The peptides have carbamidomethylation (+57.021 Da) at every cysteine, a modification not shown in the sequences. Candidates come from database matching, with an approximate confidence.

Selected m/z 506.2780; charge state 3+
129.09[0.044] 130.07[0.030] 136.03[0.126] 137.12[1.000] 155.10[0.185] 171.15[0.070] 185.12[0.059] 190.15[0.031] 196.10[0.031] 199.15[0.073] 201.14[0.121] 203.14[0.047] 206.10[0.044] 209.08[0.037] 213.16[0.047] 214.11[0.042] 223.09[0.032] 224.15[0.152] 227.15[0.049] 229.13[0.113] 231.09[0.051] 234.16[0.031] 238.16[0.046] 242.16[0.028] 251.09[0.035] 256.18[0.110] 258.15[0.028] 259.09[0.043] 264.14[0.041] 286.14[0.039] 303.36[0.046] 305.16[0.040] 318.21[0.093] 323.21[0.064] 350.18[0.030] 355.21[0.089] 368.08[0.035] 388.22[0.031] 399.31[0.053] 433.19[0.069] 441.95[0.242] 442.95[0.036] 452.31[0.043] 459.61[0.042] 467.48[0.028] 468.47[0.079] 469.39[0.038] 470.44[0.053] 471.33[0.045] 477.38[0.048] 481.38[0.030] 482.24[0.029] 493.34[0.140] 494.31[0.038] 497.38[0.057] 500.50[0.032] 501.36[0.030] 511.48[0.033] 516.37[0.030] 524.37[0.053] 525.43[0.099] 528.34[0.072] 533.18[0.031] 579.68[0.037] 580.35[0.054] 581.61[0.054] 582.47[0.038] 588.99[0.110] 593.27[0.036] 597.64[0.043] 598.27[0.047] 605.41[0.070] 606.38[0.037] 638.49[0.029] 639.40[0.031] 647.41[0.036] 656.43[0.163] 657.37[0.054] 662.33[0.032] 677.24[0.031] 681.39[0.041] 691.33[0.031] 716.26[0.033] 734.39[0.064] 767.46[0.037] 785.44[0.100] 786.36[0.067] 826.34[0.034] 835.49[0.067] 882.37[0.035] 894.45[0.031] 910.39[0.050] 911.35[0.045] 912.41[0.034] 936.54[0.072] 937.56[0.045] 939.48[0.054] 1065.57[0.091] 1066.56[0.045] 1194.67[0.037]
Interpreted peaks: y1 155.10 | y2 256.18 | y3 355.21 | y5 605.41 | y6 734.39 | y7 835.49 | y8 936.54 | y9 1065.57 | y10 1194.67 | y11++ 647.41 | b2 224.15 | b3 323.21 | b4 452.31 | b9++ 525.43 | y1-H2O 137.12 | y2-H2O 238.16 | y10-H2O++ 588.99 | b2-H2O 206.10 | b8-H2O 894.45 | y5 isotope 606.38 | y8 isotope 937.56 | y9 isotope 1066.56
Ranked matches: {"SK[Label:13C(6)15N(2)]VEETTEHLVTK[Label:13C(6)15N(2)]": "99%"}
Modified residues: a heavy SILAC label on K2 and a heavy SILAC label on K13
Formula: C52[13C]12H109N13[15N]4O24
Mass error: +0.4 ppm
Bonds covered: 11 of 12
From protein: Kinesin-like protein KIF11 (KIF11, P52732)
Position in protein: 1033-1045
Protein's organism: Homo sapiens
Stretches of unproven order: S1-K2

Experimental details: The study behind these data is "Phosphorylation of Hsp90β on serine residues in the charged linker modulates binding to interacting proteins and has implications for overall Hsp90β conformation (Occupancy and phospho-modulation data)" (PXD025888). Sample from Homo sapiens. Source instrument: Orbitrap Fusion. Fragments were measured at unit resolution, so match them within 0.5 m/z.